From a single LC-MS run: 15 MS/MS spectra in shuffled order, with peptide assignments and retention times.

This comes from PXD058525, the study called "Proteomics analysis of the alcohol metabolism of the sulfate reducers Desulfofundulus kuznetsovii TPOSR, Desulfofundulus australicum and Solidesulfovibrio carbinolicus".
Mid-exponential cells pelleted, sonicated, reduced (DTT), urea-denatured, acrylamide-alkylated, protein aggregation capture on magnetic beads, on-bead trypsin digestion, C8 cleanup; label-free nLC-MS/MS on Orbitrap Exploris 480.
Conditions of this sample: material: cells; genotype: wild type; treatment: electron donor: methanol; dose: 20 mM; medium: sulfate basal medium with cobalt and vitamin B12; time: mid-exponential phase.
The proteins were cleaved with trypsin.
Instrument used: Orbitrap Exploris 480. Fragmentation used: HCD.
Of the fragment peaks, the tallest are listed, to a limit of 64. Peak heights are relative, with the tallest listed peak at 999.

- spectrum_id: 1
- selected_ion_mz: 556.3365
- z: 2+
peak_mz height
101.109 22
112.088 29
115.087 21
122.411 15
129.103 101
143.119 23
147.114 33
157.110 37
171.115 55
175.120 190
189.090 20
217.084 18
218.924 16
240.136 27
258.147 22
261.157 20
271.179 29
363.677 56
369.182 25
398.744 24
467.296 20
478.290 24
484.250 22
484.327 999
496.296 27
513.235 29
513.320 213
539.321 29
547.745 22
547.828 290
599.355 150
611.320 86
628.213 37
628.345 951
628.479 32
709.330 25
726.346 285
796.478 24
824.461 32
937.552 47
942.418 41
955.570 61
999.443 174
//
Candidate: RIKDDPVLR
Certainty: 99%
Lower-ranked matches: nothing close
Labelled peaks: y1 175.120, y4 484.327, y5 599.355, y8 955.570, y8++ 478.290, b4 513.320, b5 628.345, b7 824.461, b8 937.552, y1-H2O 157.110, y2-NH3 271.179, y4-NH3 467.296, b4-NH3 496.296, b5-NH3 611.320, prec-NH3++ 547.828, immonium K 101.109, immonium R-NH3 112.088
RT (min): 11.3

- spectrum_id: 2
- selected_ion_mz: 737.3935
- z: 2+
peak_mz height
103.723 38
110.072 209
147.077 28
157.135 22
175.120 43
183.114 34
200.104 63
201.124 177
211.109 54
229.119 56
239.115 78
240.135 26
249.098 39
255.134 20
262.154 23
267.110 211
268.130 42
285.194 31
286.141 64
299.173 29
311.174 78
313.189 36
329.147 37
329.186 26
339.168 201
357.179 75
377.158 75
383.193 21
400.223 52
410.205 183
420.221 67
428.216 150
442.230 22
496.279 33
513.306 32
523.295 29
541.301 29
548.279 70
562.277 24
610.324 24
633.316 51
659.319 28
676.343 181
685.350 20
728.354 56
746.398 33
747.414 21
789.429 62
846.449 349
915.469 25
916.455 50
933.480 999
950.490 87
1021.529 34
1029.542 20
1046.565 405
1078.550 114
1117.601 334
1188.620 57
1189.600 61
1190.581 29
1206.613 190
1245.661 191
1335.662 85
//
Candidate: EVGAAISGIQQGTSR
Certainty: 99%
Lower-ranked matches: nothing close
Labelled peaks: y1 175.120, y2 262.154, y4 420.221, y5 548.279, y6 676.343, y7 789.429, y8 846.449, y9 933.480, y10 1046.565, y11 1117.601, y13 1245.661, b2 229.119, b3 286.141, b4 357.179, b5 428.216, b6 541.301, b8 685.350, y6-NH3 659.319, y9-H2O 915.469, y9-NH3 916.455, y10-NH3 1029.542, b2-H2O 211.109, b3-H2O 268.130, b4-H2O 339.168, b5-H2O 410.205, b6-H2O 523.295, b7-H2O 610.324, a2 201.124, a4 329.186, a5 400.223, a6 513.306, internal GAA 200.104, internal GIQ 299.173, internal GAAI 313.189
Looks chimeric with: HEQGAGFIAQGMAR (2+), giving b2 267.110, y5 562.277, y6 633.316, y7 746.398, y9 950.490, y10 1021.529, y11 1078.550, y12 1206.613, y13 1335.662
RT (min): 20.1

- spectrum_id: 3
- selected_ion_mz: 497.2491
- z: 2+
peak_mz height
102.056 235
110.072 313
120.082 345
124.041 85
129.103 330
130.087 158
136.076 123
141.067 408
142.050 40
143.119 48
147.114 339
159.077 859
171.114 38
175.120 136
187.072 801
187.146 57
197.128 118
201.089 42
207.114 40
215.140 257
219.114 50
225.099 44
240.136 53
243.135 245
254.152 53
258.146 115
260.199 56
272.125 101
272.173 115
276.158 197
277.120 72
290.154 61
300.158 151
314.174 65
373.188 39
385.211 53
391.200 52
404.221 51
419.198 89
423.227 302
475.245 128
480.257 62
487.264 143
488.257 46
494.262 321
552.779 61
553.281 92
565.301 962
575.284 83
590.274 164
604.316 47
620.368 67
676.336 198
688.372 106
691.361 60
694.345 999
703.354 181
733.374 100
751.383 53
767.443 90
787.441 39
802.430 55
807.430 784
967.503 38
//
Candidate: GELEAAFEK
Certainty: 99%
Lower-ranked matches: nothing close
Labelled peaks: y1 147.114, y2 276.158, y3 423.227, y4 494.262, y5 565.301, y6 694.345, y7 807.430, y7++ 404.221, b2 187.072, b3 300.158, y1-H2O 129.103, y1-NH3 130.087, y2-H2O 258.146, y6-H2O 676.336, a2 159.077, internal EA 201.089, internal EL-CO 215.140, internal AF 219.114, internal EL 243.135, internal EAA 272.125, internal FE 277.120, internal AAF 290.154, internal LEA 314.174, internal LEAA 385.211, internal EAAF 419.198, immonium E 102.056, immonium F 120.082
Looks chimeric with: KAYPDLVIDYHR (3+), giving y1 175.120, y3 475.245, b5 575.284, y4 590.274, b6 688.372, y5 703.354, b7 787.441, y6 802.430
RT (min): 23.3

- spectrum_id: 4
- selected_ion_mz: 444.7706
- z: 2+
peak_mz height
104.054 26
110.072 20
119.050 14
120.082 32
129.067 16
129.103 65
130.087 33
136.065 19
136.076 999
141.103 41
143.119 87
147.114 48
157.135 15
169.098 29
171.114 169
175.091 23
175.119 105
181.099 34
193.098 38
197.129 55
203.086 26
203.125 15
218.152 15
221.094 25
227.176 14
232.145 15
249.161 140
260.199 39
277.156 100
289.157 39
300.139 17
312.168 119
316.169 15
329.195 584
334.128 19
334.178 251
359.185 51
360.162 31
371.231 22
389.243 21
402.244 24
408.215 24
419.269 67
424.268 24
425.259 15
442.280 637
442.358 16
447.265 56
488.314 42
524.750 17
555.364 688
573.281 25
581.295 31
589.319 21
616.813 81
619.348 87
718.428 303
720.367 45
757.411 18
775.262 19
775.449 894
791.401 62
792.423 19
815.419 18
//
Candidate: LGYLLPGR
Certainty: 99%
Lower-ranked matches: nothing close
Labelled peaks: y1 175.119, y2 232.145, y3 329.195, y4 442.280, y5 555.364, y6 718.428, y7 775.449, b2 171.114, b3 334.178, b4 447.265, y3-NH3 312.168, y4-H2O 424.268, b3-H2O 316.169, a2 143.119, a4 419.269, internal GY-CO 193.098, internal GY 221.094, internal LL 227.176, internal YL-CO 249.161, internal YL 277.156, immonium Y 136.076
RT (min): 27.2

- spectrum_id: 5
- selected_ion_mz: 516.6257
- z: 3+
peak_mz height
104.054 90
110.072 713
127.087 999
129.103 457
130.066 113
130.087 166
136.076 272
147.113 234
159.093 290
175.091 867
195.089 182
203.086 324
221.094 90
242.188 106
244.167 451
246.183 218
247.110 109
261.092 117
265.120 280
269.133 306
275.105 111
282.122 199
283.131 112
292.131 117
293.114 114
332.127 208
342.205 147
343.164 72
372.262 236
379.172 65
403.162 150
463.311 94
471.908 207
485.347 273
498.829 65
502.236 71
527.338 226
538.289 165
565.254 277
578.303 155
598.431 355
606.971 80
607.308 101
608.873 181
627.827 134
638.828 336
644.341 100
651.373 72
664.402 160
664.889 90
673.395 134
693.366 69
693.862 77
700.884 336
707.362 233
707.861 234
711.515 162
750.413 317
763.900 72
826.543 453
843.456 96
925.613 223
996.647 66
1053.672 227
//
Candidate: AMEYGAVDIILKPK
Certainty: 99%
Lower-ranked matches: nothing close
Labelled peaks: y1 147.113, y2 244.167, y3 372.262, y4 485.347, y5 598.431, y6 711.515, y7 826.543, y8 925.613, y8++ 463.311, y9 996.647, y9++ 498.829, y10 1053.672, y10++ 527.338, y11++ 608.873, y12++ 673.395, b2 203.086, b3 332.127, y1-H2O 129.103, y1-NH3 130.087, b12-NH3++ 644.341, a2 175.091, internal YGA 292.131, internal DII 342.205, internal GAVD 343.164, immonium M 104.054, immonium Y 136.076
Looks chimeric with: HGSPWVIDRVEHLYEVK (4+), giving b2 195.089, y2 246.183, b3 282.122, b4 379.172, y4 538.289, b5 565.254, y5 651.373
RT (min): 30.7

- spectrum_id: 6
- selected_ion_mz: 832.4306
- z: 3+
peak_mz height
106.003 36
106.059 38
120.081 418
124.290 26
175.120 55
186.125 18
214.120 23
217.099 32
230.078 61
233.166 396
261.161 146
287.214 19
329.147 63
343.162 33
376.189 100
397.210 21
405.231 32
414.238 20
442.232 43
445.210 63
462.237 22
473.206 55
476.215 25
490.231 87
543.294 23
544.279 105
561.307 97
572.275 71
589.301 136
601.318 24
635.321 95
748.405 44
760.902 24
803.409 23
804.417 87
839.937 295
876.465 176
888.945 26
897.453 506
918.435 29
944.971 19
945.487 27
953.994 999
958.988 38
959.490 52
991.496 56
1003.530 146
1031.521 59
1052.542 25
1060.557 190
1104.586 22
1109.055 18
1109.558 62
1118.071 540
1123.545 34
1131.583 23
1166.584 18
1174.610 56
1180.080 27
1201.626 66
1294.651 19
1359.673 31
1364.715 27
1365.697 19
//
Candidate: FLDNVIDASRYPLDQITEMVR
Certainty: 99%
Lower-ranked matches: nothing close
Labelled peaks: y1 175.120, y3 405.231, y5 635.321, y6 748.405, y7 876.465, y8 991.496, y9 1104.586, y10 1201.626, y10++ 601.318, y12++ 760.902, y13++ 804.417, y14++ 839.937, y15++ 897.453, y16++ 953.994, y17++ 1003.530, y18++ 1060.557, y19++ 1118.071, y20++ 1174.610, b2 261.161, b3 376.189, b4 490.231, b5 589.301, b10 1131.583, b11 1294.651, y9-NH3++ 544.279, y15-NH3++ 888.945, y16-NH3++ 945.487, y19-H2O++ 1109.055, y19-NH3++ 1109.558, b4-NH3 473.206, b5-NH3 572.275, a2 233.166, a4 462.237, a5 561.307, internal NV-CO 186.125, internal NV 214.120, internal DN 230.078, internal DNV 329.147, internal LDN 343.162, internal LDNV 442.232, immonium F 120.081
RT (min): 46.7

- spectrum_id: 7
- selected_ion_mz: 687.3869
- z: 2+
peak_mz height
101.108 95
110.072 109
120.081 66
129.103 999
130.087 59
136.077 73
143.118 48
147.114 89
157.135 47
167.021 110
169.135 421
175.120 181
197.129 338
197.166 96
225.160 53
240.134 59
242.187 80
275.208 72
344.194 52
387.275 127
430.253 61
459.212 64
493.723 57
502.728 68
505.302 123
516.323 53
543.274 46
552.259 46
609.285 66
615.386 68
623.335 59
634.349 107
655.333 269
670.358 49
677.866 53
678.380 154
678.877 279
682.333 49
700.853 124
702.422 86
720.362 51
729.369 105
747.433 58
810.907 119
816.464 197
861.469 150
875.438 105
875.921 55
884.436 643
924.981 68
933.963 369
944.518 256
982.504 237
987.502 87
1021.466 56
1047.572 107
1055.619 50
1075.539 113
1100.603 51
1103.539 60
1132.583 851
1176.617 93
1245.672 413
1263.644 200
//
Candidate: KLGMQNSVELVR
Certainty: 99%
Lower-ranked matches: nothing close
Labelled peaks: y1 175.120, y3 387.275, y4 516.323, y5 615.386, y6 702.422, y7 816.464, y8 944.518, y9 1075.539, y10 1132.583, y11 1245.672, y11++ 623.335, b2 242.187, b4 430.253, b9 987.502, b10 1100.603, b2-NH3 225.160, b6-NH3 655.333, a1 101.108, prec-H2O++ 678.380, prec-NH3++ 678.877
Looks chimeric with: VPVFYGHSESVNIETEKK (3+), giving y1 147.114, b2 197.129, y2 275.208, y4 505.302, y5 634.349, y6 747.433, y7 861.469, y9 1047.572, y10 1176.617, y11 1263.644
RT (min): 21.2

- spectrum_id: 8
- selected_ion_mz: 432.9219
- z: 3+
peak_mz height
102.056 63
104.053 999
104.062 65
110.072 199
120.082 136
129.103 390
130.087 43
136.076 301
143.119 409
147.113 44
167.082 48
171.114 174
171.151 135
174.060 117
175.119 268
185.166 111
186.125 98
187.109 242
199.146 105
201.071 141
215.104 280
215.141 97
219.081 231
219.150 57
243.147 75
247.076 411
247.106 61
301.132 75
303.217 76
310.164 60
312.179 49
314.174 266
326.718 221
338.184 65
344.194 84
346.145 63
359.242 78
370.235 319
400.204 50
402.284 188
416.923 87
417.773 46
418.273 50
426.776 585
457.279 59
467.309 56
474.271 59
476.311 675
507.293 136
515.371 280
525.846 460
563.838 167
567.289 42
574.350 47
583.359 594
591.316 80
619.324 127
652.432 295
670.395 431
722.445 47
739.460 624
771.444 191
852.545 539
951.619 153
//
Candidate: MDVVLSHIVKR
Certainty: 99%
Lower-ranked matches: nothing close
Labelled peaks: y1 175.119, y2 303.217, y3 402.284, y4 515.371, y5 652.432, y5++ 326.718, y6 739.460, y6++ 370.235, y7 852.545, y7++ 426.776, y8 951.619, y8++ 476.311, y9++ 525.846, y10++ 583.359, b2 247.076, b3 346.145, y7-H2O++ 417.773, y8-H2O++ 467.309, y10-H2O++ 574.350, a2 219.081, internal VV-CO 171.151, internal DV-CO 187.109, internal VV 199.146, internal DV 215.104, internal DVV 314.174, internal LSH 338.184, immonium M 104.053, immonium H 110.072
RT (min): 21.7

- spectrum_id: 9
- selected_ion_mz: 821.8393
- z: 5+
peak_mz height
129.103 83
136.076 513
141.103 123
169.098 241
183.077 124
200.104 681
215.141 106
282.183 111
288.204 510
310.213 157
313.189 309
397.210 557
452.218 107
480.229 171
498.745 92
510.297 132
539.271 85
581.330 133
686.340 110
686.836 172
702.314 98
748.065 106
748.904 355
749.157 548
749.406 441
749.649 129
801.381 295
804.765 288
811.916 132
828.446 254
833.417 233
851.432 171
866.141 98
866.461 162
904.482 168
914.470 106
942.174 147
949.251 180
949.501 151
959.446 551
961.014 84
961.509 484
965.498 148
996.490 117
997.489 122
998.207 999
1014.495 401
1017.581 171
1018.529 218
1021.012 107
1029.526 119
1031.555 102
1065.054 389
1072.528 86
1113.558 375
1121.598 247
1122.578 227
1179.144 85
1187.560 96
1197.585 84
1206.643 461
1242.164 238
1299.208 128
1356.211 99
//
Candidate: AQLPEGPASYVPALDLAGLIAQGHIHGLKDIPETNDDIR
Certainty: 99%
Lower-ranked matches: nothing close
Labelled peaks: y2 288.204, y8 959.446, y8++ 480.229, y9 1072.528, y10 1187.560, y14++ 811.916, y17++ 965.498, y18++ 1029.526, y19++ 1065.054, y20++ 1121.598, y20+++ 748.065, y22++ 1206.643, y22+++ 804.765, y23+++ 828.446, y24+++ 866.141, y25++ 1356.211, y25+++ 904.482, y26+++ 942.174, y28+++ 998.207, b2 200.104, b3 313.189, b9 851.432, b10 1014.495, b11 1113.558, b25++ 1242.164, y18-NH3++ 1021.012, b2-NH3 183.077, b9-H2O 833.417, b10-H2O 996.490, internal PA-CO 141.103, internal PA 169.098, internal PAL 282.183, internal LPEG 397.210, internal PEGPA 452.218, internal PALDL 510.297, internal PALDLA 581.330, immonium Y 136.076, b10-H2O 13C 997.489
RT (min): 45.6

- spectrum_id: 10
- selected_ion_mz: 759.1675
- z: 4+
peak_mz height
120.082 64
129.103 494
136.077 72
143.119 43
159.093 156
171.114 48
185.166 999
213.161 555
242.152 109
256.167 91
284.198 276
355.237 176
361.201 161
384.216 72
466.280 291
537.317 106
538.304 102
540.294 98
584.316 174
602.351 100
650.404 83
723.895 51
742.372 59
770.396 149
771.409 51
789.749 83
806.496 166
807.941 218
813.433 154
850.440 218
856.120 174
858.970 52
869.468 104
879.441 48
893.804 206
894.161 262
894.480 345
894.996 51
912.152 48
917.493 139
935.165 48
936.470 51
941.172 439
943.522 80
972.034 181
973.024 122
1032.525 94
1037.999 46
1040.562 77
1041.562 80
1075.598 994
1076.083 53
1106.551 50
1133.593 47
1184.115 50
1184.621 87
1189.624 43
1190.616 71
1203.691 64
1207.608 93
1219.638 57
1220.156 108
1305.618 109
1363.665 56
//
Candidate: LVAALQATDAHGVATPAGWKPGDGVLAPPPR
Certainty: 99%
Lower-ranked matches: nothing close
Labelled peaks: y4 466.280, y5 537.317, y6 650.404, y8 806.496, y11 1075.598, y11++ 538.304, y12 1203.691, y12++ 602.351, y14++ 723.895, y16++ 807.941, y19++ 943.522, y20++ 972.034, y21++ 1040.562, y22++ 1076.083, y23++ 1133.593, y24++ 1184.115, y24+++ 789.749, y25++ 1219.638, y25+++ 813.433, y26+++ 856.120, y27+++ 893.804, y28+++ 917.493, y29+++ 941.172, b2 213.161, b3 284.198, b4 355.237, a2 185.166, internal VA-CO 143.119, internal VA 171.114, internal LQ 242.152, internal AAL 256.167, internal PAGWK 540.294, immonium W 159.093, y24++ 13C 1184.621
Looks chimeric with: IVDGTYVWPGTGPR (2+), giving y6 584.316, y7 770.396, y8 869.468, y9 1032.525
RT (min): 29.5

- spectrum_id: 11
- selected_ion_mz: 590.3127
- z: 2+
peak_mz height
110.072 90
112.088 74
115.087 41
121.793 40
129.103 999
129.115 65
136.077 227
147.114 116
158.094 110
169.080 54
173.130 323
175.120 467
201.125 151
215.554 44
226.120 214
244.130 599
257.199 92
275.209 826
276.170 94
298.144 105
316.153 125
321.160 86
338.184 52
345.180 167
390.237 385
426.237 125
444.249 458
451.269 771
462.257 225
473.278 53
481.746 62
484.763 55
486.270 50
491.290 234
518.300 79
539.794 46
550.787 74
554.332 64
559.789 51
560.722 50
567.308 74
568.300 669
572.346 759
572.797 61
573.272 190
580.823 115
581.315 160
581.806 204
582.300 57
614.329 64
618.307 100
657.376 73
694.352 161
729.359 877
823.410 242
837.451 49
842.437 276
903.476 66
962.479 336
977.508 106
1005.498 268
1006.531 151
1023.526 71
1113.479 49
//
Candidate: TVREQDLYR
Certainty: 99%
Lower-ranked matches: nothing close
Labelled peaks: y1 175.120, y2 338.184, y3 451.269, y5 694.352, y6 823.410, y8++ 539.794, b2 201.125, b4 486.270, b5 614.329, b6 729.359, b7 842.437, b8 1005.498, y1-NH3 158.094, y2-NH3 321.160, y7-NH3 962.479, y7-NH3++ 481.746, a2 173.130, a8 977.508, prec-H2O++ 581.315, prec-NH3++ 581.806, immonium R-NH3 112.088, immonium R 129.115, immonium Y 136.077
RT (min): 13.7

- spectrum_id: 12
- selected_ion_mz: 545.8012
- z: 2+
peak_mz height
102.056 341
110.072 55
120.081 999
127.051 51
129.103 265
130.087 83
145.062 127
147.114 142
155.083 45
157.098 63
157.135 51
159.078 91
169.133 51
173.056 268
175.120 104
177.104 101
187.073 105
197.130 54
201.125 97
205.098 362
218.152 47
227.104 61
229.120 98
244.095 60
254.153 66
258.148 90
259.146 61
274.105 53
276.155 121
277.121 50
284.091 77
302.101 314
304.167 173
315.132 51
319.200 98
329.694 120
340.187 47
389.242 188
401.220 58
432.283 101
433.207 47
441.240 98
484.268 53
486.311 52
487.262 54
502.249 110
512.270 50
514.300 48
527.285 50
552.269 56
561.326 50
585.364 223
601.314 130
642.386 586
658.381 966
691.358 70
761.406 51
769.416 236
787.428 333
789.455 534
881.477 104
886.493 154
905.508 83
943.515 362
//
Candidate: FGVEPELTAK
Certainty: 90%
Lower-ranked matches: nothing close
Labelled peaks: y1 147.114, y2 218.152, y3 319.200, y4 432.283, y5 561.326, y6 658.381, y6++ 329.694, y7 787.428, y8 886.493, y9 943.515, b2 205.098, b3 304.167, b4 433.207, y1-H2O 129.103, y1-NH3 130.087, y2-NH3 201.125, y7-H2O 769.416, a2 177.104, internal GV 157.098, internal EP 227.104, internal VE 229.120, internal PEL 340.187, internal PELT 441.240, immonium E 102.056, immonium F 120.081
RT (min): 24.5

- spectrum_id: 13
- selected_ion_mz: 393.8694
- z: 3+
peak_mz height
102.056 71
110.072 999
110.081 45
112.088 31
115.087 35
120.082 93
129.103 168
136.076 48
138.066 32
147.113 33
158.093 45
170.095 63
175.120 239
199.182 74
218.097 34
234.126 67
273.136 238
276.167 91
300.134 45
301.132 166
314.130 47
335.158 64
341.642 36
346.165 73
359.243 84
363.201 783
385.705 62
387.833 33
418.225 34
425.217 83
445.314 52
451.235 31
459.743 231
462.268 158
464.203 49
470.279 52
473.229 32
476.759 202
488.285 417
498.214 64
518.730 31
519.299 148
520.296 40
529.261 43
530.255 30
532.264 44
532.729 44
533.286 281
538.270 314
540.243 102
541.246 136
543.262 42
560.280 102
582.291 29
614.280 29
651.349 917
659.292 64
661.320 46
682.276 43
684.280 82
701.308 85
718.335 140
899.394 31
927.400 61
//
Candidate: NFRNEGVSTR
Certainty: 99%
Lower-ranked matches: nothing close
Labelled peaks: y1 175.120, y2 276.167, y3 363.201, y4 462.268, y8++ 459.743, b3 418.225, b4 532.264, b6 718.335, y1-NH3 158.093, y8-NH3++ 451.235, b6-NH3 701.308, a2 234.126, immonium E 102.056, immonium R-NH3 112.088, immonium F 120.082
RT (min): 10.5

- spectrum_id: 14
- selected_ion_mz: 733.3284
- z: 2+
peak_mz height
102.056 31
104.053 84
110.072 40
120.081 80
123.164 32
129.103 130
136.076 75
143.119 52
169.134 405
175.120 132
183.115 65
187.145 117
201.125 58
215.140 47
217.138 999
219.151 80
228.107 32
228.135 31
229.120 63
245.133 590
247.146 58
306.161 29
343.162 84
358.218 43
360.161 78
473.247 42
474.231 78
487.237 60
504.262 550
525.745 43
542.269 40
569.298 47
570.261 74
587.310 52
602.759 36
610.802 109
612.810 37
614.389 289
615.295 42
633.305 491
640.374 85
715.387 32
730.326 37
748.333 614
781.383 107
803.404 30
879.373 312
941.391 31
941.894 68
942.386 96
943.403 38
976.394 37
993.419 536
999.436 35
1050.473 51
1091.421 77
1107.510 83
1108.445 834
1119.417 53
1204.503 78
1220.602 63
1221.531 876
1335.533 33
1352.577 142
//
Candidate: IMLDNMDEPTMR
Certainty: 99%
Lower-ranked matches: nothing close
Labelled peaks: y1 175.120, y2 306.161, y4 504.262, y5 633.305, y6 748.333, y7 879.373, y8 993.419, y9 1108.445, y10 1221.531, y11 1352.577, b2 245.133, b3 358.218, b4 473.247, y4-NH3 487.237, y5-H2O 615.295, y6-H2O 730.326, y8-NH3 976.394, y9-NH3 1091.421, y10-NH3 1204.503, y10-NH3++ 602.759, y11-NH3 1335.533, b5-NH3 570.261, a2 217.138, internal LD-CO 201.125, internal LD 229.120, internal LDN 343.162, internal MLD 360.161, immonium E 102.056, immonium M 104.053
RT (min): 28.0

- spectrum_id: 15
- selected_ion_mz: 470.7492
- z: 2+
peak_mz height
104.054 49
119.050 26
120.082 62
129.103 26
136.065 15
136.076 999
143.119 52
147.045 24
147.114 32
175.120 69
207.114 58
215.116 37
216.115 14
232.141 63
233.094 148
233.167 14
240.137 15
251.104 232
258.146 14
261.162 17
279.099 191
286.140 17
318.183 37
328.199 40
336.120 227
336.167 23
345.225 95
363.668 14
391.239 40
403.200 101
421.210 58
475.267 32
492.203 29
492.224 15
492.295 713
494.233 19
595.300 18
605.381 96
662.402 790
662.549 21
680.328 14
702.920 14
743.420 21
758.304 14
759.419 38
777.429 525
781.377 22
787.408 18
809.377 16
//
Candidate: YDGIFLGR
Certainty: 99%
Lower-ranked matches: nothing close
Labelled peaks: y1 175.120, y2 232.141, y3 345.225, y4 492.295, y5 605.381, y6 662.402, y7 777.429, b2 279.099, b3 336.120, y2-NH3 215.116, y3-NH3 328.199, y4-NH3 475.267, y7-H2O 759.419, a2 251.104, internal IF-CO 233.167, internal IF 261.162, internal DGI 286.140, internal GIF 318.183, immonium F 120.082, immonium Y 136.076
RT (min): 28.8